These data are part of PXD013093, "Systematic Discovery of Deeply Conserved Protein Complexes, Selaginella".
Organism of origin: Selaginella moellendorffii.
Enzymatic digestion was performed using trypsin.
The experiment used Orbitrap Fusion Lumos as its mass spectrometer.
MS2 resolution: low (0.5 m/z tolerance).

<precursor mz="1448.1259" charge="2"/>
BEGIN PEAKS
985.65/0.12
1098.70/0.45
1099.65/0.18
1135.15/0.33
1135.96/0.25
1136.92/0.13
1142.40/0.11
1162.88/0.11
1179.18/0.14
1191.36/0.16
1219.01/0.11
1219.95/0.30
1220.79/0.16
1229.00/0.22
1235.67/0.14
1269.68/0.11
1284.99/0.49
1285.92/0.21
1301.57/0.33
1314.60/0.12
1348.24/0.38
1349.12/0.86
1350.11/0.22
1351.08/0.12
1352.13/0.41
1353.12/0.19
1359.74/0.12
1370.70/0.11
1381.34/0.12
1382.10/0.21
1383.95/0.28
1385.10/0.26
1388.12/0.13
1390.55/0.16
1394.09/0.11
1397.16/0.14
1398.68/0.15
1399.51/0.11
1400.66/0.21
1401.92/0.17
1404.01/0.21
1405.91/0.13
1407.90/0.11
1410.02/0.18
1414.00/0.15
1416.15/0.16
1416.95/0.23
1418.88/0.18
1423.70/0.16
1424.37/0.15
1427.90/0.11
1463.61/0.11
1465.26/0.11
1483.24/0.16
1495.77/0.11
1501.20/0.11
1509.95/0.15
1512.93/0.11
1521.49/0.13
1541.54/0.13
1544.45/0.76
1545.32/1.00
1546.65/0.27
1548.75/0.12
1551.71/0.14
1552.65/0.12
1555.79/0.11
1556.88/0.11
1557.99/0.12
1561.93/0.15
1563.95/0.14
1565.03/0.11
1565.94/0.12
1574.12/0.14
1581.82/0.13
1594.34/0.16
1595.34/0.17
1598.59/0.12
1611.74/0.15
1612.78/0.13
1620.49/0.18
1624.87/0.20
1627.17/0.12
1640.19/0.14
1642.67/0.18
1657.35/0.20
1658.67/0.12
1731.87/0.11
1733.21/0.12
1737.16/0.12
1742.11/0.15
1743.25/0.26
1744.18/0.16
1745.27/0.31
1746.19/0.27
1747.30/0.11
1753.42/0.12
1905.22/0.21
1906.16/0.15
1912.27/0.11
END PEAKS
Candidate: FFYGPDTYYDNEVSVLEM[Oxidation]DGQFDK
Conf.: high
Calculated mass: 2894.2269 Da
Mass error: +3.6 ppm
Bonds covered: 7 of 23
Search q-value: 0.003
Source protein: Phosphoribulokinase (SELMODRAFT_182694, D8SU48)
Location: 336-359
Taxon: Selaginella moellendorffii
Order not fixed by the main ion series: F1-Y3, G4-Y8, N11-V13, S14-V15, E17-K24
Matched peaks:
1284.99: y11
1098.70: y9
1219.95: y21^2
1383.95: y12 or b11
1905.22: y16
1285.92: y11 13C
1099.65: y9 13C
1742.11: y15
1906.16: y16 13C
985.65: y8
1627.17: y14
1512.93: b12 or y13
1269.68: b10